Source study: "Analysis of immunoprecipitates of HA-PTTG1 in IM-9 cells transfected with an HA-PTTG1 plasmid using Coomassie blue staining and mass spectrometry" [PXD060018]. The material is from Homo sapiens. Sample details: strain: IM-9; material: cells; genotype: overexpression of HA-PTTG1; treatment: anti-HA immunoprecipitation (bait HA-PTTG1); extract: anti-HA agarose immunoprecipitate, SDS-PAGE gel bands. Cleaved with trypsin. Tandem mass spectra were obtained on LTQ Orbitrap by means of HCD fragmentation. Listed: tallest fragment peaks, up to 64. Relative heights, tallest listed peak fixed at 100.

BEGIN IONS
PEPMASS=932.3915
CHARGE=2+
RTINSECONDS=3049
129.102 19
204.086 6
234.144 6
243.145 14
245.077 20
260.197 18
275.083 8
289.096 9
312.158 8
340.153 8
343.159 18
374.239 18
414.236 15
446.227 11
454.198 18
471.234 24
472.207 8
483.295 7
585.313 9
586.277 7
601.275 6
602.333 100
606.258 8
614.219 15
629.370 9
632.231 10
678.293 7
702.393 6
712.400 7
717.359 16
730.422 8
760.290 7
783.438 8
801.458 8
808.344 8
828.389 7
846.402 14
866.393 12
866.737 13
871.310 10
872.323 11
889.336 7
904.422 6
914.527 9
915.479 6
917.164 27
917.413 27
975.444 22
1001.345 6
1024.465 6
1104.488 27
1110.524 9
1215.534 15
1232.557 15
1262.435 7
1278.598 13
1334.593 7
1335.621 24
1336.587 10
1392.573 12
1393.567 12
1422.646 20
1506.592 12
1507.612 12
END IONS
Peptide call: EDLNC(cam)QEEEDPMNKL 99%
Modifications: carbamidomethylation on C5
Calculated mass: 1862.7662 Da
Precursor error: +1.2 ppm
Bond coverage: 10 of 14
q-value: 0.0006
Protein: Eukaryotic translation initiation factor 3 subunit G (EIF3G, O75821)
Position in protein: 135-149
Taxon: Homo sapiens
Specificity: one end was not made by the enzyme
Order not fixed by the main ion series: E1-D2, L3-N4, P11-M12, K14-L15
Assigned peaks: 602.333 -> y5, 1104.488 -> y9, 975.444 -> y8, 245.077 -> b2, 343.159 -> internal DLN, 374.239 -> y3, 260.197 -> y2, 454.198 -> b4-18, 717.359 -> y6, 1232.557 -> y10, 614.219 -> b5-18, 846.402 -> y7, 243.145 -> internal NK, 1393.567 -> y11 isotope, 1392.573 -> y11, 632.231 -> b5, 585.313 -> y5-17, 289.096 -> internal C(cam)Q, 472.207 -> b4, 340.153 -> b3-18, 1262.435 -> b10, 889.336 -> b7, 760.290 -> b6, 828.389 -> y7-18, 1001.345 -> b8-17